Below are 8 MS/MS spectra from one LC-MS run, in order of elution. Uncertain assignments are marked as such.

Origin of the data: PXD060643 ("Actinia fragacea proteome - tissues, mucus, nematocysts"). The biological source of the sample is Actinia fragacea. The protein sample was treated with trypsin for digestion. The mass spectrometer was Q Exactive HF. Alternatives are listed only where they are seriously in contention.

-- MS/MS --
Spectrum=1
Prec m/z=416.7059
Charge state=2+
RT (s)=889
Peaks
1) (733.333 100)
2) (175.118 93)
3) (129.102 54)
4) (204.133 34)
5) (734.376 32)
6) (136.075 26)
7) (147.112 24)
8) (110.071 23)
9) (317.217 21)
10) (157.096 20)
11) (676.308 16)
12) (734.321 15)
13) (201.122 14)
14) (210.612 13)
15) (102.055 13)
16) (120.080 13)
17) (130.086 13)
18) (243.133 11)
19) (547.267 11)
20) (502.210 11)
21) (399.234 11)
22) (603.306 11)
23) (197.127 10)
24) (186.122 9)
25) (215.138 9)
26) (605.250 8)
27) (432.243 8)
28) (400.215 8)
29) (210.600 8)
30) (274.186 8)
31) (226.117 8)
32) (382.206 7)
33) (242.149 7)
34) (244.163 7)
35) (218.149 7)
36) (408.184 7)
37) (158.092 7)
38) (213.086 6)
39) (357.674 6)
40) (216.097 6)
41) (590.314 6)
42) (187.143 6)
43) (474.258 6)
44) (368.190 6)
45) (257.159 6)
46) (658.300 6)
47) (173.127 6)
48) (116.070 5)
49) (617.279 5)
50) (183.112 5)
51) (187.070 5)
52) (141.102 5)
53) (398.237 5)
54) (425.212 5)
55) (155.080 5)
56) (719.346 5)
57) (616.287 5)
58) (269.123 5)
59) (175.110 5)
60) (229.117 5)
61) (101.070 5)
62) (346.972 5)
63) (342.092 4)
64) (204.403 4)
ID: unidentified
Measured neutral mass: 831.397 Da

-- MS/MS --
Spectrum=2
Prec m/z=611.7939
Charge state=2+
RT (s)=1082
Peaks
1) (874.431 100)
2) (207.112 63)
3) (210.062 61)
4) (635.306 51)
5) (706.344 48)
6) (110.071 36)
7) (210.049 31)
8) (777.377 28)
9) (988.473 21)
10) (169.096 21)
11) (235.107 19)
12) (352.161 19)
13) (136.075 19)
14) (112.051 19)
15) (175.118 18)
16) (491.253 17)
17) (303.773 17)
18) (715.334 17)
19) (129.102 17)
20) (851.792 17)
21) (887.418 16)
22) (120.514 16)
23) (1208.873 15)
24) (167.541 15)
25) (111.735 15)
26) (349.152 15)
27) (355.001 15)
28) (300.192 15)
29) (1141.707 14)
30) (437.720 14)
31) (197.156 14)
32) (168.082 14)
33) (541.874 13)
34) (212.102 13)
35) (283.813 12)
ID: none found
Measured neutral mass: 1221.573 Da

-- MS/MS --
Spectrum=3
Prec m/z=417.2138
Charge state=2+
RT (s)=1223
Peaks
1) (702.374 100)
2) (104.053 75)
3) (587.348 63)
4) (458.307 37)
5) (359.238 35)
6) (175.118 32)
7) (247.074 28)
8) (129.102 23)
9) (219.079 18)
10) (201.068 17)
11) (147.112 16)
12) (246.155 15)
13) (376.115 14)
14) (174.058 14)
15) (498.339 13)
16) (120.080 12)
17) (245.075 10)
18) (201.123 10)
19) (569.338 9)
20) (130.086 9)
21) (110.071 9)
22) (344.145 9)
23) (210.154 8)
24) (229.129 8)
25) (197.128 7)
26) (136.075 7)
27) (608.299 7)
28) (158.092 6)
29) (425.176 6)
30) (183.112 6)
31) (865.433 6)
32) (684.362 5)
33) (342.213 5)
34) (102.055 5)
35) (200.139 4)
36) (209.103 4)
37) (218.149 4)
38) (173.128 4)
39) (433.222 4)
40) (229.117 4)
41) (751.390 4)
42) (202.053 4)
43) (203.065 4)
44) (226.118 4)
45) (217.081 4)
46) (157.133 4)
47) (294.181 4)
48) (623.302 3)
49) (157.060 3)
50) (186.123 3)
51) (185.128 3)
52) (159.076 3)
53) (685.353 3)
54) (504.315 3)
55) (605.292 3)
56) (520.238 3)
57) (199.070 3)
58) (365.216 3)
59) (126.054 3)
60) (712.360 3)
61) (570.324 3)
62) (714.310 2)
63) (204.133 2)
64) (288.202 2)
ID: unassigned
Measured neutral mass: 832.413 Da

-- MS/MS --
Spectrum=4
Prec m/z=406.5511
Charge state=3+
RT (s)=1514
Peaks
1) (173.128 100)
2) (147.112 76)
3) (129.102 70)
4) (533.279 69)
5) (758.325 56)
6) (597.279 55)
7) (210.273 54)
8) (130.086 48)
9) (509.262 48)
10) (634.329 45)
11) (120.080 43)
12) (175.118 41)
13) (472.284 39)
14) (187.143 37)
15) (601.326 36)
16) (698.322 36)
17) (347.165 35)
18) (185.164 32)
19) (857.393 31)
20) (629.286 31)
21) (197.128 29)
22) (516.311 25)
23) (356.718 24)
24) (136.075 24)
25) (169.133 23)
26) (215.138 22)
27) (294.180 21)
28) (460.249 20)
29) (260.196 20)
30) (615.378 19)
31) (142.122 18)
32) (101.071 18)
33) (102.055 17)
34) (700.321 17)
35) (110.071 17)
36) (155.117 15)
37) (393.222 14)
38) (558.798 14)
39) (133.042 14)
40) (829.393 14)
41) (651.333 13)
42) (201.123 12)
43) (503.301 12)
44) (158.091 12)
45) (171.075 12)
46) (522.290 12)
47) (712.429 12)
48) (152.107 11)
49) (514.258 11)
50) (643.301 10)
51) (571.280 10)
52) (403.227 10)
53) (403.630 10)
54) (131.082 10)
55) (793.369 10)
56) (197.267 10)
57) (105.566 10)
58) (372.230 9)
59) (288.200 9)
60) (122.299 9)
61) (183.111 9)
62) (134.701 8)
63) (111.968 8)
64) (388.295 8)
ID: unidentified
Measured neutral mass: 1216.631 Da

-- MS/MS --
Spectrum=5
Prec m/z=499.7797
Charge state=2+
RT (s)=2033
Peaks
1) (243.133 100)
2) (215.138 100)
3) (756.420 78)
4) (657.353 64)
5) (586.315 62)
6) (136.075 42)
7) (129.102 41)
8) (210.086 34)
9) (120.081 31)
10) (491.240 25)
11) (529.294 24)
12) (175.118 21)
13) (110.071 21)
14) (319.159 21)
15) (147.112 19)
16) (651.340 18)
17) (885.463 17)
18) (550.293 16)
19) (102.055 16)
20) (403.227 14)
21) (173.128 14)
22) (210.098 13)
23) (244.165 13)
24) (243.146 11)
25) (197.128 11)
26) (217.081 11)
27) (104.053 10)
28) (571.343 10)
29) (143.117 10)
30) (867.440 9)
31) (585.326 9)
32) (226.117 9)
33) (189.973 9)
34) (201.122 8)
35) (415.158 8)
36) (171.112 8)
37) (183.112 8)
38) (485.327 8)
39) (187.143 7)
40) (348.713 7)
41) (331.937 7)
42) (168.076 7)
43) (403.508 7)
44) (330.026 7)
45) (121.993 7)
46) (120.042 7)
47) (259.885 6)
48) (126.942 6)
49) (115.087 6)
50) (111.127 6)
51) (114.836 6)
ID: no confident match
Measured neutral mass: 997.545 Da

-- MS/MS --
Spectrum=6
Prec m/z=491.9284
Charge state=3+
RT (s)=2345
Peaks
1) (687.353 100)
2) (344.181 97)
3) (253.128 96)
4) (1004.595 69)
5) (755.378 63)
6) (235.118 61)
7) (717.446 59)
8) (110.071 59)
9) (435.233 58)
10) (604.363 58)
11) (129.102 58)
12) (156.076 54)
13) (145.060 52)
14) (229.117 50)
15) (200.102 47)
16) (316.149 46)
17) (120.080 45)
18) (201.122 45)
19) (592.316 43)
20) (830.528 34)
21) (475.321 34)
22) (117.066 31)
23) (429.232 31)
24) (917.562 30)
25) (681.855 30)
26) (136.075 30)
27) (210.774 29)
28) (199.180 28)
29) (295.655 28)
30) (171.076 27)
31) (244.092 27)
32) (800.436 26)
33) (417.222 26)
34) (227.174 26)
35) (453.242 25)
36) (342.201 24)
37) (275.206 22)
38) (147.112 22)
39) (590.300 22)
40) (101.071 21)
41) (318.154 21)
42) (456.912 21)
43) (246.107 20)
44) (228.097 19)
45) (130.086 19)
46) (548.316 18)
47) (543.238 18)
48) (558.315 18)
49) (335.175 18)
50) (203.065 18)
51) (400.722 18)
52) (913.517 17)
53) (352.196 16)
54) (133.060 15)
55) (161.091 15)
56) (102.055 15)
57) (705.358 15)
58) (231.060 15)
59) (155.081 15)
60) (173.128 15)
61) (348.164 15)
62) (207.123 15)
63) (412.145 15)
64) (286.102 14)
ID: no reliable match
Measured neutral mass: 1472.763 Da

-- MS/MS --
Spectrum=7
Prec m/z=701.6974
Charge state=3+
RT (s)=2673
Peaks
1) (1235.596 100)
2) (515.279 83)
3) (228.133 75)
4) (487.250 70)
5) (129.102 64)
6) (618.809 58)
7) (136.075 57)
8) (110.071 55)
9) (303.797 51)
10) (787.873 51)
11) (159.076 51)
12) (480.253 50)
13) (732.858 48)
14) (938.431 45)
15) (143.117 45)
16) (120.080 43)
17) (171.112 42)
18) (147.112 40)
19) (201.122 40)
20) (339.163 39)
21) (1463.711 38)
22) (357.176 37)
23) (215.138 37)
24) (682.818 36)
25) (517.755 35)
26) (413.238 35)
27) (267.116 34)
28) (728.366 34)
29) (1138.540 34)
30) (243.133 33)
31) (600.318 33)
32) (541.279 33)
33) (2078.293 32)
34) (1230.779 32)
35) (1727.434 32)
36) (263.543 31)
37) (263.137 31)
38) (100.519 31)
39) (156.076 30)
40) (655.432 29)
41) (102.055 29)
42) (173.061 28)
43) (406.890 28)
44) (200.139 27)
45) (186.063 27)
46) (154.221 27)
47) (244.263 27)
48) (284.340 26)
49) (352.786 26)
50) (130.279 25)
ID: VAIEVQVEPSLYC[Carbamidomethyl]KPNEK
Match probability: 99%
PTMs: carbamidomethylation on C13
Molecular formula: C93H151N23O30S
Explained intensity: 39%
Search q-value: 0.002
Measured neutral mass: 2102.070 Da
Explained peaks: [(102.055, "imm. E"), (129.102, "y1-H2O"), (136.075, "imm. Y"), (143.117, "a2"), (147.112, "y1"), (171.112, "b2"), (339.163, "internal EVQ-H2O"), (357.176, "internal EVQ"), (413.238, "b4"), (487.250, "y4"), (517.755, "y8-NH3++"), (682.818, "y11++"), (787.873, "y13-NH3++"), (938.431, "y7"), (1138.540, "y9"), (1235.596, "y10"), (1463.711, "y12")]

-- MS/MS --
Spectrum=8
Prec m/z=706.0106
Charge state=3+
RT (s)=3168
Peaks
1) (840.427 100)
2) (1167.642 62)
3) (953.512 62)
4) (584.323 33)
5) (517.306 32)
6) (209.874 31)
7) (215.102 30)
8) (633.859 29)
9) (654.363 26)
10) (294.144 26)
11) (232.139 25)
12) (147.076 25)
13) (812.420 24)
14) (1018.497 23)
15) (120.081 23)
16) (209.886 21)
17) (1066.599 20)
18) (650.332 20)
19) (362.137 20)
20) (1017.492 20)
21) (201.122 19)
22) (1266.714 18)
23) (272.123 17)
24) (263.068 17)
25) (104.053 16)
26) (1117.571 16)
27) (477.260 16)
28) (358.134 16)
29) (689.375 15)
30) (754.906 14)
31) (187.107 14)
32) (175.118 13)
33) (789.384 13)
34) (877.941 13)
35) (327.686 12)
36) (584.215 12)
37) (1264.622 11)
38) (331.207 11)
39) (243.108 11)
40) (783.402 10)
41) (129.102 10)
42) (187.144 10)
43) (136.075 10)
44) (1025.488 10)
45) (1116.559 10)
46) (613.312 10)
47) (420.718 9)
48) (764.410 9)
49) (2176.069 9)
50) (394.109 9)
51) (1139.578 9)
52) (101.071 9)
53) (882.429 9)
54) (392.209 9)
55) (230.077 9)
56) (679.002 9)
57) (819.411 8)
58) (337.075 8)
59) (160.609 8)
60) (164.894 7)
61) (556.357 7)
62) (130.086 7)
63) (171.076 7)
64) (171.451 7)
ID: unknown
Measured neutral mass: 2115.010 Da